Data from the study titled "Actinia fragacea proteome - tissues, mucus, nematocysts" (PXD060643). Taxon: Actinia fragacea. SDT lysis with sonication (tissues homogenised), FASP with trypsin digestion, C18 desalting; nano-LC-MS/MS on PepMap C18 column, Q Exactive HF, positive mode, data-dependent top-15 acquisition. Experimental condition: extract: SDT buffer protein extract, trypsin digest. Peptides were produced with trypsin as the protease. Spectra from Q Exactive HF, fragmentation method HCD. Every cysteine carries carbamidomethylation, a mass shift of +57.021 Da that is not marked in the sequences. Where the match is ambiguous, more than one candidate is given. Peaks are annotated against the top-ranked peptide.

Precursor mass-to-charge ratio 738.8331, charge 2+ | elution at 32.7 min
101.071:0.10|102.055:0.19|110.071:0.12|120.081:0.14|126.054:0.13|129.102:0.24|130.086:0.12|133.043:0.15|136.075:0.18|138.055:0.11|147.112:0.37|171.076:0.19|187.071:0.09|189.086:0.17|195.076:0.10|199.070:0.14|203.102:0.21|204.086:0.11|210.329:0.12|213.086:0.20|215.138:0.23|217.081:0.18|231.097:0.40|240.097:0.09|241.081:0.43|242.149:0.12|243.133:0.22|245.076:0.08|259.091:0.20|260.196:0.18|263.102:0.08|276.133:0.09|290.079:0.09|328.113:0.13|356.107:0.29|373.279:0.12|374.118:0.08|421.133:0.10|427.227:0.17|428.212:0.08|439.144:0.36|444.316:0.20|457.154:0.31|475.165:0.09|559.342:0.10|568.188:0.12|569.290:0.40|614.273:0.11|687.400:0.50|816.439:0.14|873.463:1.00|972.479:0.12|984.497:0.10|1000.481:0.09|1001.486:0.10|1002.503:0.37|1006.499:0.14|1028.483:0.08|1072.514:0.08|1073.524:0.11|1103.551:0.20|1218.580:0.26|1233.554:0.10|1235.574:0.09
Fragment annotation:
102.055	a1
129.102	y1-H2O
130.086	y1-NH3
147.112	y1
187.071	int(EG)
189.086	int(DT-CO)
199.070	int(DT-H2O)
217.081	int(DT)
231.097	a2
241.081	b2-H2O
245.076	int(ED)
259.091	b2
260.196	y2
356.107	b3-H2O
373.279	y3
374.118	b3
444.316	y4
457.154	b4-H2O
475.165	b4
559.342	y5
687.400	y7
816.439	y8
873.463	y9
984.497	y10-H2O
1002.503	y10
1103.551	y11
1218.580	y12
Interpretation: EEDTEGEGADALIK 99%
Formula: C60H97N15O28; Calculated monoisotopic mass: 1475.6627 Da; Precursor mass error: -7.5 ppm; Bond coverage: 11 of 13; From protein: Spectrin alpha chain, non-erythrocytic 1-like (LOC116308157, A0A6P8J9G7); Neutral mass: 1475.652 Da; Order not shown by the fragments: G8-A9